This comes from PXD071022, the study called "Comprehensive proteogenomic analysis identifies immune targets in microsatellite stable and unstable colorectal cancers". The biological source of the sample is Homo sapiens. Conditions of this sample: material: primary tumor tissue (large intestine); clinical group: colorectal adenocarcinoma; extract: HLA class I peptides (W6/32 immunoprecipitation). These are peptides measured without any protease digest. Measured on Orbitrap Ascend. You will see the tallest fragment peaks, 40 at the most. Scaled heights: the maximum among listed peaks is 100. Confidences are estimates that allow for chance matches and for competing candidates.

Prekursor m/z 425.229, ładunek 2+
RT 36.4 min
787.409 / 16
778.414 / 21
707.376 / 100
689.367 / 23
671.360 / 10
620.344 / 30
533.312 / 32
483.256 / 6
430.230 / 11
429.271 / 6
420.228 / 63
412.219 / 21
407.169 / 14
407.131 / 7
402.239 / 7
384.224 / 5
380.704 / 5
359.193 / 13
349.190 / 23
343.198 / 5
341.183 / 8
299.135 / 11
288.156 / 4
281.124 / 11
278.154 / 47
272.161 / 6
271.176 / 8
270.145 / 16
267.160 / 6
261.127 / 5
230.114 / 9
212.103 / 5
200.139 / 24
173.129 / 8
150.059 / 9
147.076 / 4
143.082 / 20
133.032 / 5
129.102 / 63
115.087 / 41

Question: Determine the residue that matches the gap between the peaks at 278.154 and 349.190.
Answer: The gap comes to 71.036. The residue that fits is alanine (A), residue mass 71.037.

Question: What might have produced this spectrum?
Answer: AASSIAAKM
Reliability: confident
Not ruled out: none

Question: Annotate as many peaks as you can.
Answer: y1 +M 150.059 | y2 +K 278.154 | y3 +A 349.190 | y4 +A 420.228 | y5 +I 533.312 | y5++ 267.160 | y6 +S 620.344 | y7 +S 707.376 | y8 +A 778.414 | b2 +AA 143.082 | b3 +S 230.114 | b5 +SI 430.230 | y2-NH3 261.127 | y7-H2O 689.367 | y8-H2O++ 380.704 | b3-H2O 212.103 | b4-H2O 299.135 | b5-H2O 412.219 | b6-H2O 483.256 | a2 115.087 | internal-AK 200.139 | internal-SSI-H2O 270.145 | internal-AAK 271.176 | internal-SIA 272.161 | internal-SSI 288.156 | internal-SIAA 343.198 | internal-ASSI 359.193

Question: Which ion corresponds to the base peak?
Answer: Assignment for m/z 707.376: y7, i.e. the last 7 residues (SSIAAKM), charge 1+.

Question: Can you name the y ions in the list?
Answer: y1, y2, y3, y4, y5, y6, y7 and y8.

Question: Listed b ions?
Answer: b2, b3 and b5.

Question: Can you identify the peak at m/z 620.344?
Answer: That peak, m/z 620.344, is y6: the last 6 residues (SIAAKM), charge 1+.